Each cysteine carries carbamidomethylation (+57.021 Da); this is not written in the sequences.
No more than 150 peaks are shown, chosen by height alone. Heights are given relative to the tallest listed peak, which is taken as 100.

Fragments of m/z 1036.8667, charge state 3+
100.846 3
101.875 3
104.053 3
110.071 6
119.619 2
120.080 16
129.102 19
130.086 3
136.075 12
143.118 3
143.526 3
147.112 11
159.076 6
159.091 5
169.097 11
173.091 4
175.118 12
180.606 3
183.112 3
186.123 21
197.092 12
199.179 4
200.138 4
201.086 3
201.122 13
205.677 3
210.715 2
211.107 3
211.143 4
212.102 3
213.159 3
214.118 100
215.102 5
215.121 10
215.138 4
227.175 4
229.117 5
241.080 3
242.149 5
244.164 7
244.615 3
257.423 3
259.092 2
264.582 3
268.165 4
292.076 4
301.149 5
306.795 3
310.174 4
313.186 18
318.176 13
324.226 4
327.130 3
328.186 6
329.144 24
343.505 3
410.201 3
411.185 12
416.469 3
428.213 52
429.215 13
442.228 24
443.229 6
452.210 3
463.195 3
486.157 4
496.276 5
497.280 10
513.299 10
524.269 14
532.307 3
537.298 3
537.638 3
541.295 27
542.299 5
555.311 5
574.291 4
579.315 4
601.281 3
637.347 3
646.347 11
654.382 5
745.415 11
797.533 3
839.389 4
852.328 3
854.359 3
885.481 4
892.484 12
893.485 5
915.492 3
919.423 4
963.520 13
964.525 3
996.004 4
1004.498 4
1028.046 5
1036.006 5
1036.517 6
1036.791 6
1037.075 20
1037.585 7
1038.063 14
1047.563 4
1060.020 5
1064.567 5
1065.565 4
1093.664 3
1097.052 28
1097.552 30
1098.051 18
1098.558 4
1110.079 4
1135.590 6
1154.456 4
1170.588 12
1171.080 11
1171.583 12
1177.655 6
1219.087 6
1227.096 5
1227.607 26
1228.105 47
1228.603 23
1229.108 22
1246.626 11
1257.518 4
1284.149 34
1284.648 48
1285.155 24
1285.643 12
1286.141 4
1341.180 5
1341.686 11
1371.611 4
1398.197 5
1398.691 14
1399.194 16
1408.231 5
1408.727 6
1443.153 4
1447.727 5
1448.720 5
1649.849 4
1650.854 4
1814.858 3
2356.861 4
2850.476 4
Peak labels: y1+ +K 147.112, y3+ +NG 318.176, y5+ +TL 532.307, y6+ +N 646.347, y7+ +V 745.415, y8+ +F 892.484, y9+ +A 963.520, y10+ +T 1064.567, y11+ +L 1177.655, y20++ 1097.052, y21++ +F 1170.588, y22++ +N 1227.607, y23++ +I 1284.149, y25++ +DI 1398.197, y26++ +V 1447.727, b2+ +VN 214.118, b3+ +V 313.186, b4+ +D 428.213, b5+ +I 541.295, b6+ +I 654.382, b8+ +NF 915.492, y1-H2O+ 129.102, y1-NH3+ 130.086, y3-NH3+ 301.149, y19-NH3++ 1060.020, y22-NH3++ 1219.087, b2-NH3+ 197.092, b4-H2O+ 410.201, b4-NH3+ 411.185, b5-NH3+ 524.269, b6-NH3+ 637.347, a2+ 186.123, a5+ 513.299, int(TA) 173.091, int(II-CO) 199.179, int(DI-CO) 201.122, int(VD) 215.102, int(LT) 215.138, int(II) 227.175, int(DI) 229.117, int(EE-H2O) 241.080, int(EE) 259.092, int(VDI) 328.186, int(NVD) 329.144, int(NVDI) 442.228, Imm-F 120.080, b2+ M+1 215.121, b4+ M+1 429.215, int(NVDI) M+1 443.229, b5+ M+1 542.299, y8+ M+1 893.485, y9+ M+1 964.525, y10+ M+1 1065.565, y20++ M+1 1097.552, y20++ M+2 1098.051, y20++ M+3 1098.558, y21++ M+1 1171.080, y21++ M+2 1171.583, y22++ M+1 1228.105, y22++ M+2 1228.603, y22++ M+3 1229.108, y23++ M+1 1284.648, y23++ M+2 1285.155, y25++ M+1 1398.691, y25++ M+2 1399.194
Proposed peptide: VNVDIINFGEEEVNTEKLTAFVNTLNGK via the M+1 peak, 90%
PTMs: none; Chemical formula: C137H219N35O47; Matched intensity: 70%; Bond coverage: 16 of 27; Residues the ladder does not order: V1-N2, G9-K17, T24-L25, N26-G27

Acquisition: Taxonomy: Homo sapiens. The protease used was trypsin. Method used for fragmentation: HCD.